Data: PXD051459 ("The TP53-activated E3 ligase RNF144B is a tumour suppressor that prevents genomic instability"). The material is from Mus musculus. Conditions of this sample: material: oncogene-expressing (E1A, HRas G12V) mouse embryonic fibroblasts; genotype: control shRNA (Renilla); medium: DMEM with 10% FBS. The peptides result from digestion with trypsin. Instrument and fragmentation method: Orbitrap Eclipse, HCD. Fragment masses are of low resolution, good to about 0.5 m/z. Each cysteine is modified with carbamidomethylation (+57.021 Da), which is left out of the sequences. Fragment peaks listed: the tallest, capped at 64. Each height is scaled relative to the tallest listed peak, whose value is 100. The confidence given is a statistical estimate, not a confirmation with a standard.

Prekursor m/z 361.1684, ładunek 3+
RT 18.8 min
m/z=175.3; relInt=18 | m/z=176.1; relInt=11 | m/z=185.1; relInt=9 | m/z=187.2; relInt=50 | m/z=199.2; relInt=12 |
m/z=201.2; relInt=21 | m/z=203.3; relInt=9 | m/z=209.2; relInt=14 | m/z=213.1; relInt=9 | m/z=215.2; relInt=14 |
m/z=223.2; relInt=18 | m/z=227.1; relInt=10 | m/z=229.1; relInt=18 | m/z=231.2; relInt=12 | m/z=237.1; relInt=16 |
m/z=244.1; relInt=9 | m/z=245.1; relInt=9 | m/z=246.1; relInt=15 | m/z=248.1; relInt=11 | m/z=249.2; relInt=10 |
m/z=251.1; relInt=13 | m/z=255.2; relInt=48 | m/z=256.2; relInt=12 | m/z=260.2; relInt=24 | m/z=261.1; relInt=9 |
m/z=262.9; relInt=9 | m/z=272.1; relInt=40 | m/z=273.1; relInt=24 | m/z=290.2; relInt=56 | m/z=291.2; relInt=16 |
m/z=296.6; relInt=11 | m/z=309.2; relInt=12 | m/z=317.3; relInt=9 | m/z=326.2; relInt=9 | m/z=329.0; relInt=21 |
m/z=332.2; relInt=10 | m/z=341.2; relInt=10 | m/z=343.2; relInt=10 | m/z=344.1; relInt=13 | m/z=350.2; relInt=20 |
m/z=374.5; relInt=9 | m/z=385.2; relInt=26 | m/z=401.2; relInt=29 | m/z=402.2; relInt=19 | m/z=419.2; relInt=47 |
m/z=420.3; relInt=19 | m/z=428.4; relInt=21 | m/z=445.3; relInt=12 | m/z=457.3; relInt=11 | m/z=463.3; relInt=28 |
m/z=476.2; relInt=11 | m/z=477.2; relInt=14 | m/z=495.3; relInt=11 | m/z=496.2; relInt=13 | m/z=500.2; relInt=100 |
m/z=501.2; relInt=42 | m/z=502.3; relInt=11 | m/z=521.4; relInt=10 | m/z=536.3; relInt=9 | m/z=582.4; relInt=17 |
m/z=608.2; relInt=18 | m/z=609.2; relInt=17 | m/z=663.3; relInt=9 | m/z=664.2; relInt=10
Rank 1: DRLDYEDR, 99%
Bonds covered: 5 of 7
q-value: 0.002
Residues whose order the peaks leave open: D1-R2, D7-R8
Marked peaks:
- y2, 290.2
- y3, 419.2
- b2, 272.1
- b3, 385.2
- b4, 500.2
- b5, 663.3
- b5^2, 332.2
- y3-H2O, 401.2
- a2, 244.1
- b4 isotope, 501.2